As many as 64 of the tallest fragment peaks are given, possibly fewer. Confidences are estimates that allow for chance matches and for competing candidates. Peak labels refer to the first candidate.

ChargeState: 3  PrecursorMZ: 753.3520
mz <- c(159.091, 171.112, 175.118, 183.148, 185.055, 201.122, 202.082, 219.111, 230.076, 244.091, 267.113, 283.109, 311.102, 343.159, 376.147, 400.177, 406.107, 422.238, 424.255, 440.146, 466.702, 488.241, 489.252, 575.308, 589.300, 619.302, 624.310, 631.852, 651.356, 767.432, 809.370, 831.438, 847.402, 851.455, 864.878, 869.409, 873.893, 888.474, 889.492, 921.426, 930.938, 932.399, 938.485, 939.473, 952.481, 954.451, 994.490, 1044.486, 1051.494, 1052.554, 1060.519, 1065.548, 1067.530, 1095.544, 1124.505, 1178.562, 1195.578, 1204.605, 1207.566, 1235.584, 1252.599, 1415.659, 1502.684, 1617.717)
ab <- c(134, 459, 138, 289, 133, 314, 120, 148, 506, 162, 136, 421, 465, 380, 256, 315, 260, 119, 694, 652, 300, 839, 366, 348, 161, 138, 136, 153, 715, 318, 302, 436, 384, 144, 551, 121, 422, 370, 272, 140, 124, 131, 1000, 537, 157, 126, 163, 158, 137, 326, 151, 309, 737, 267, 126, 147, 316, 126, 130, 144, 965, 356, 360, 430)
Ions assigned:
- 159.091: immonium W
- 171.112: b2
- 343.159: internal-NDL
- 400.177: b4
- 589.300: y9-18(2+)
- 624.310: b6-17
- 651.356: y5
- 809.370: y13(2+)
- 864.878: y14-17(2+)
- 921.426: y15-17(2+)
- 938.485: y7
- 1044.486: y17(2+)
- 1067.530: y8
- 1178.562: y9-17
- 1195.578: y9
- 1235.584: y10-17
- 1252.599: y10
- 1415.659: y11
- 1502.684: y12
- 1617.717: y13
Peptide call: AVNDLQDSYGQEWTYGQRK
Match confidence: 0.99
Modified residues: none; Molecular formula: C98H144N28O34; Matched intensity: 39%; Cleavages seen: 10 of 18; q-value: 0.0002; Observed mass: 2257.034 Da; Order not shown by the fragments: A1-V2, N3-D4, L5-Q6, W13-T14, Y15-K19

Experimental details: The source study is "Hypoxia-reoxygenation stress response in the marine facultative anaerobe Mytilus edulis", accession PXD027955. Origin (species): Mytilus edulis. The sample: material: digestive gland mitochondria; extract: phosphoprotein enrichment; treatment: normoxic control. Proteolytic enzyme: trypsin. For these measurements the instrument was Q Exactive.